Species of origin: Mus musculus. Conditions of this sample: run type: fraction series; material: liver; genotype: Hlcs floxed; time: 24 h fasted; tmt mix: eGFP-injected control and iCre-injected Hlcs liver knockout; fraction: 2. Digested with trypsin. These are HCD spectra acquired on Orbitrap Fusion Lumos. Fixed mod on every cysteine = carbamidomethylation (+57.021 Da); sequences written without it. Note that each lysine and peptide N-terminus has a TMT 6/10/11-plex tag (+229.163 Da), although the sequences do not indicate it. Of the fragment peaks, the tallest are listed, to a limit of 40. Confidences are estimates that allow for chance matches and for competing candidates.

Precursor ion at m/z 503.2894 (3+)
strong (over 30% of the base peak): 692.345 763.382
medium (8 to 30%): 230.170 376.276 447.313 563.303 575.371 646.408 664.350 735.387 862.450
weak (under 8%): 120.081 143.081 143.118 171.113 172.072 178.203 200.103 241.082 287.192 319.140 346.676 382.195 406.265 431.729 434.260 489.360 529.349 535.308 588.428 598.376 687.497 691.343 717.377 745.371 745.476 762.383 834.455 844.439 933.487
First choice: GFEEAVAAGAK [high, 99%]
Modified residues: only the fixed ones | Monoisotopic mass: 1506.8448 Da | Intensity explained: 91% | Backbone bonds with an ion: 9 of 10 | Source protein: Hydroxymethylglutaryl-CoA lyase, mitochondrial (Hmgcl, P38060) | Taxon: Mus musculus
What each peak is: 120.081: immonium F, 143.081: internal-AA, 143.118: internal-AV-CO, 171.113: internal-AV, 200.103: internal-AAG, 230.170: whole tag, 287.192: b(1), 376.276: y(1), 406.265: a(2), 434.260: b(2), 447.313: y(2), 535.308: a(3), 563.303: b(3), 575.371: y(4), 646.408: y(5), 664.350: a(4), 692.345: b(4), 735.387: a(5), 745.371: b(5)-H2O, 745.476: y(6), 763.382: b(5), 834.455: a(6), 844.439: b(6)-H2O, 862.450: b(6), 933.487: b(7)